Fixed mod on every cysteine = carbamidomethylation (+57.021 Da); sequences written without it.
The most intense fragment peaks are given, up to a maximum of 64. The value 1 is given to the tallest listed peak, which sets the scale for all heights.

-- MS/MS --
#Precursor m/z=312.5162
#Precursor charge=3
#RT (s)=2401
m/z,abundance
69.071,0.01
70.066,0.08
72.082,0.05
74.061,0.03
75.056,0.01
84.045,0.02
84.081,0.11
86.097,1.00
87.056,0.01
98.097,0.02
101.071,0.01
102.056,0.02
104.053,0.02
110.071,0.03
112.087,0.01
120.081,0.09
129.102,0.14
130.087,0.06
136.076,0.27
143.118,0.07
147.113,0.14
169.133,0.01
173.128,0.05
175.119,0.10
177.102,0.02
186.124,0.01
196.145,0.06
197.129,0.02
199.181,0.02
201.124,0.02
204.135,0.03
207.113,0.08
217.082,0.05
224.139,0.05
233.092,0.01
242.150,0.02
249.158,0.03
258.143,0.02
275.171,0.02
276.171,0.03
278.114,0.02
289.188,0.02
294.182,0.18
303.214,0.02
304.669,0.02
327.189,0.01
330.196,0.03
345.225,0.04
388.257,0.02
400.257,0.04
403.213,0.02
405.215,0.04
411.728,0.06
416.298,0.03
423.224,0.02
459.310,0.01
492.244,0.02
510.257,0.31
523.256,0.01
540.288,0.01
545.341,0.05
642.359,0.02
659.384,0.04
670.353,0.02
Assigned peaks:
ion	m/z
immonium E-H2O	84.045
immonium K-NH3	84.081
immonium L/I	86.097
immonium N	87.056
immonium E	102.056
immonium R-NH3	112.087
immonium Y	136.076
y1	175.119
a2	249.158
internal-YN	278.114
y2	303.214
y5^2+	330.196
y6-NH3^2+	403.213
y6^2+	411.728
y3	416.298
y4	545.341
y5-NH3	642.359
y5	659.384
Putative peptide: LYNELKR
Probability correct: 99%
Close rivals: none found
Calculated monoisotopic mass: 934.5236 Da
Taxon: Homo sapiens
Measured neutral mass: 934.527 Da
Order taken from the database: none

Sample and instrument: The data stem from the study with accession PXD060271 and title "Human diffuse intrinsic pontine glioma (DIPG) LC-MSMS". The sample was prepared from Homo sapiens. The study examines how H3.3K27M oncohistones drive CREB5/ID1 expression to sustain stem-like states in diffuse intrinsic pontine glioma (DIPG) cells, and how CREB5 works with the chromatin remodeler BRG1. This dataset is an anti-Flag immunoprecipitation mass spectrometry experiment in DIPG cells, comparing a Flag-tagged bait with an empty vector control. Cleaved with trypsin. Recorded with HCD fragmentation (instrument: Q Exactive HF).